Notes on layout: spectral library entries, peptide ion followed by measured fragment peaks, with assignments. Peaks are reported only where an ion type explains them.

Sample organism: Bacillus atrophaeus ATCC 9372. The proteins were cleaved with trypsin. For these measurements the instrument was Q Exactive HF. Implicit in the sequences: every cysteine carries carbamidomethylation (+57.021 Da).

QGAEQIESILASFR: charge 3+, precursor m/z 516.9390
<peaks>
922.492 [19] y8
843.380 [7] b8
825.369 [27] b8-H2O
793.453 [36] y7
706.421 [17] y6
610.279 [12] b6-NH3
593.340 [100] y5
514.222 [26] b5
497.198 [20] b5-NH3
496.211 [15] b5-H2O
480.255 [92] y4
409.220 [35] y3
386.166 [12] b4
369.140 [10] b4-NH3
368.154 [9] b4-H2O
305.159 [11] y2-NH3
298.213 [15] ILA internal
240.097 [10] b3-NH3
201.086 [10] AE internal
175.118 [23] y1
158.092 [9] a2
120.080 [23] imm(F)
</peaks>
Estimated confidence: 0.99

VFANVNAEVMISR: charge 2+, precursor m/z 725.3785
<peaks>
1203.615 [65] y11
1133.577 [28] y10 isotope
1132.571 [23] y10
1018.530 [32] y9
919.465 [100] y8
805.418 [32] y7
734.378 [19] y6
605.343 [23] y5
506.277 [24] y4
262.148 [16] y2
247.144 [48] b2
219.149 [75] a2
175.118 [56] y1
120.081 [68] imm(F)
102.055 [17] imm(E)
</peaks>
Estimated confidence: 0.99

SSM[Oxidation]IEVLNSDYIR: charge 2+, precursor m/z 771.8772
<peaks>
1221.649 [55] y10
1108.558 [100] y9
1091.546 [9] y9-NH3
979.518 [96] y8
880.451 [99] y7
767.366 [65] y6
653.321 [23] y5
566.297 [9] y4
564.233 [19] b5
451.265 [17] y3
435.186 [16] b4
407.192 [13] a4
390.169 [14] M[Oxidation]IE internal
342.201 [8] IEV internal
322.106 [56] b3
304.096 [14] b3-H2O
261.127 [10] M[Oxidation]I internal
233.131 [16] M[Oxidation]I-CO internal
175.118 [24] y1
</peaks>
Estimated confidence: 0.99